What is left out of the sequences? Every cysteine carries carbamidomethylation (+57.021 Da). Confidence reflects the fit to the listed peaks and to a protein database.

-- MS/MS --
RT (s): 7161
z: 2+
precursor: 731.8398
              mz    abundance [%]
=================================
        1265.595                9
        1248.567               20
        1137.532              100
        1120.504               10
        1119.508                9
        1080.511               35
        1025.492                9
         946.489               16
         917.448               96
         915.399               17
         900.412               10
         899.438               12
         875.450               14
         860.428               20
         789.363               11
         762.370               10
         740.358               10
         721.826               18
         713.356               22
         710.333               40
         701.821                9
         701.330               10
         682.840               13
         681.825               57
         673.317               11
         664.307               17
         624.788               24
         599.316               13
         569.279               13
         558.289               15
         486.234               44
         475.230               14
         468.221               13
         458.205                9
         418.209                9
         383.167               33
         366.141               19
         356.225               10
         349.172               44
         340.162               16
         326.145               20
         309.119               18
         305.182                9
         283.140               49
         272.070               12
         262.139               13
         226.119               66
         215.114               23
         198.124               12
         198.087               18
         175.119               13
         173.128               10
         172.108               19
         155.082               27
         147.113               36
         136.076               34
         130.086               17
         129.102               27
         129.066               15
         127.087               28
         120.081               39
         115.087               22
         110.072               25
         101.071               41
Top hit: [Carbamyl]-GPQGYGFNLHSDK
Posterior probability: 0.99
Not ruled out: nothing close
Mods: carbamylation on the N-terminus
Molecular formula: C64H91N19O21
Calculated monoisotopic mass: 1461.6637 Da
Share of listed intensity explained: 68%
Cleavages seen: 12 of 12
Observed mass: 1461.665 Da
Annotation: imm. Q at 101.071 | imm. H at 110.072 | imm. F at 120.081 | y1-H2O at 129.102 | y1-NH3 at 130.086 | imm. Y at 136.076 | y1 at 147.113 | b2 at 198.087 | internal-PQ-CO at 198.124 | internal-PQ at 226.119 | y2 at 262.139 | internal-PQG at 283.140 | b3-NH3 at 309.119 | b3 at 326.145 | y3 at 349.172 | b4-NH3 at 366.141 | b4 at 383.167 | y4-H2O at 468.221 | y4 at 486.234 | y5 at 599.316 | y11-NH3^2 at 624.788 | y12-NH3^2 at 673.317 | y12^2 at 681.825 | y6 at 713.356 | y7 at 860.428 | y8-H2O at 899.438 | y8-NH3 at 900.412 | y8 at 917.448 | y9 at 1080.511 | y10-NH3 at 1120.504 | y10 at 1137.532 | y11-NH3 at 1248.567 | y11 at 1265.595

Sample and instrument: Sampled organism(s): Homo sapiens. Sample details: material: cell line; strain: KURAMOCHI. Proteins were proteolysed with trypsin. The fragments were produced by HCD.